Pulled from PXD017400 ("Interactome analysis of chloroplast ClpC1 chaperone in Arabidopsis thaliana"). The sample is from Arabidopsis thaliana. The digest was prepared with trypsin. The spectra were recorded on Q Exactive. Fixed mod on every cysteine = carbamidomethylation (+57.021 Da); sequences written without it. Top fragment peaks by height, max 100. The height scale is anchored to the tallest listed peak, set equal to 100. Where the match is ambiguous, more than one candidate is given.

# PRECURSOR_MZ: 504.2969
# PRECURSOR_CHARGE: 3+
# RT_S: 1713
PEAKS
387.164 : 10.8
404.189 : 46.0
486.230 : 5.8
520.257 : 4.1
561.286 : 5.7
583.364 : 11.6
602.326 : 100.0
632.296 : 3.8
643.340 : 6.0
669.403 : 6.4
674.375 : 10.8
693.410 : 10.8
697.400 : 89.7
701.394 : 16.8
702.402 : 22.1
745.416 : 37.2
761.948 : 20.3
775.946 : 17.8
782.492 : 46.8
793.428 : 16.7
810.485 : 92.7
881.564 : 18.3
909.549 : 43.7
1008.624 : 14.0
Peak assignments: 602.326 -> y6 | 810.485 -> b7 | 697.400 -> b6 | 782.492 -> a7 | 404.189 -> y4 | 909.549 -> b8 | 701.394 -> y7 | 1008.624 -> b9 | 387.164 -> y4-NH3 | 669.403 -> a6 | 486.230 -> y5-NH3
Top hit: LRELANLVVVGGDR
Confidence: good
Calculated monoisotopic mass: 1509.8627 Da
Intensity explained: 72%
Bonds covered: 5 of 13